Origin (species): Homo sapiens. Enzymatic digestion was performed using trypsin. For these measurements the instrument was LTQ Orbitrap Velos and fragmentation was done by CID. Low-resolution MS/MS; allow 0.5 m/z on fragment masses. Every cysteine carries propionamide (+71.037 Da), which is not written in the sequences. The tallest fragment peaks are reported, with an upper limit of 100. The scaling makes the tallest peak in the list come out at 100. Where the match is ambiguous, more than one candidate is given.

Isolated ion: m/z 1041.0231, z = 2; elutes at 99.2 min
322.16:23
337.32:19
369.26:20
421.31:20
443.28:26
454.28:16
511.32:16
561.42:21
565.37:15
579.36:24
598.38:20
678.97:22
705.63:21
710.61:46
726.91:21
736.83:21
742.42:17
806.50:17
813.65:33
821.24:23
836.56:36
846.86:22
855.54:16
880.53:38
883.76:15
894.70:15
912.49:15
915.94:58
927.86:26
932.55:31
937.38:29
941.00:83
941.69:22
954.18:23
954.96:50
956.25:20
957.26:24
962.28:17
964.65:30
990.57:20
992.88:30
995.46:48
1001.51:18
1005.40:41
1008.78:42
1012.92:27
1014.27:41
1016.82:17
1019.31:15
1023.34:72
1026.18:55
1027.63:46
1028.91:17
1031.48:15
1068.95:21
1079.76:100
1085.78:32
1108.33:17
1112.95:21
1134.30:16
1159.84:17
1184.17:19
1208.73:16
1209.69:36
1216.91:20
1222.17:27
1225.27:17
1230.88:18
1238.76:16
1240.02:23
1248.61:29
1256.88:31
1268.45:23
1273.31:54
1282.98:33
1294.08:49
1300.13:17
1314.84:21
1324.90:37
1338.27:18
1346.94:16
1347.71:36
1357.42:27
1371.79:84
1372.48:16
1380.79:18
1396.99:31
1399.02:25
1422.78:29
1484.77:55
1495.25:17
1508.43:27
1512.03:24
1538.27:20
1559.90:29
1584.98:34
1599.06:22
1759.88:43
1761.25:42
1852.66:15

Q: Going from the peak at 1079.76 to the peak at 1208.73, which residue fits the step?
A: The observed gap, 128.97, agrees with the residue mass of glutamate (E), 129.04.

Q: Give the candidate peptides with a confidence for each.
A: SLPADILYEDQQCLVFR
Confidence: near certain

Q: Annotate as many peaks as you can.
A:
322.16: y2
369.26: b4
421.31: y3
579.36: b6-H2O
710.61: b7
836.56: y6
855.54: b8-H2O
941.00: y15++
964.65: y7
1079.76: y8
1208.73: y9
1371.79: y10
1484.77: y11
1759.88: b15